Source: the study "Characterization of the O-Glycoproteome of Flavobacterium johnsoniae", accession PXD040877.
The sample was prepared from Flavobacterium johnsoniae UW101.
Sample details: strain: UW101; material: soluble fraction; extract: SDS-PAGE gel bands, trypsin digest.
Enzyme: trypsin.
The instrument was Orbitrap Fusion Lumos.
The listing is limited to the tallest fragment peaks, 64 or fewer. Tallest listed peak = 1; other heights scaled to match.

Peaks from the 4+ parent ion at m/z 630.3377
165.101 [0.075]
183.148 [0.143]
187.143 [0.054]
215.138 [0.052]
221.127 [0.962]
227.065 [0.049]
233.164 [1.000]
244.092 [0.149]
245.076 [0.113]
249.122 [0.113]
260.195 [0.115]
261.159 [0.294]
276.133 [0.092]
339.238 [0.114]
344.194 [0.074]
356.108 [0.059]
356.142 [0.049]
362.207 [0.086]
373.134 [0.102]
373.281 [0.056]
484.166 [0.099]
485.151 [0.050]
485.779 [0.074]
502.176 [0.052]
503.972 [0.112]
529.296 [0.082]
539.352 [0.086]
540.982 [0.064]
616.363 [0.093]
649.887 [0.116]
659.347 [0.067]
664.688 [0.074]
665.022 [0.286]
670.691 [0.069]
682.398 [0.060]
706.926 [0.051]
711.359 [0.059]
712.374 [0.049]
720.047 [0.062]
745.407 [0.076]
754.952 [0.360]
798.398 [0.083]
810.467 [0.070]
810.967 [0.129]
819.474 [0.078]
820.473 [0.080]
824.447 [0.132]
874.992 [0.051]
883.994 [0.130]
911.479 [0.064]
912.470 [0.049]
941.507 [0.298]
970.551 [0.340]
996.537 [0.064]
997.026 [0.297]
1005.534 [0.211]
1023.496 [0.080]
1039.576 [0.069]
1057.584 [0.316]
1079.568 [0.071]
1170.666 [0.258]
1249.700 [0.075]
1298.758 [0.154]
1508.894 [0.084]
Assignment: FLTFQDEEPIKLSPKENELLK, probability 99%
PTMs: none; Backbone bonds with an ion: 15 of 20; Measured neutral mass: 2517.322 Da
Peaks accounted for: 187.143 is y3^2; 215.138 is LT internal; 221.127 is TF-28 internal; 227.065 is DE-18 internal; 233.164 is a2; 244.092 is QD internal; 245.076 is DE internal; 249.122 is TF internal; 260.195 is y2; 261.159 is b2; 276.133 is FQ internal; 339.238 is PIK internal; 344.194 is b3-18; 356.142 is EEP internal; 362.207 is b3; 373.134 is QDE internal; 373.281 is y3; 485.779 is y8^2; 502.176 is QDEE internal; 529.296 is y9^2; 539.352 is PIKLS internal; 616.363 is y5; 649.887 is y11^2; 670.691 is y17^3; 711.359 is PKENEL internal; 745.407 is y6; 754.952 is y13^2; 810.467 is y14-18^2; 810.967 is y14-17^2; 819.474 is y14^2; 874.992 is y15-18^2; 883.994 is y15^2; 941.507 is y16^2; 970.551 is y8; 996.537 is y17-18^2; 997.026 is y17-17^2; 1005.534 is y17^2; 1039.576 is y9-18; 1057.584 is y9; 1170.666 is y10; 1298.758 is y11; 1508.894 is y13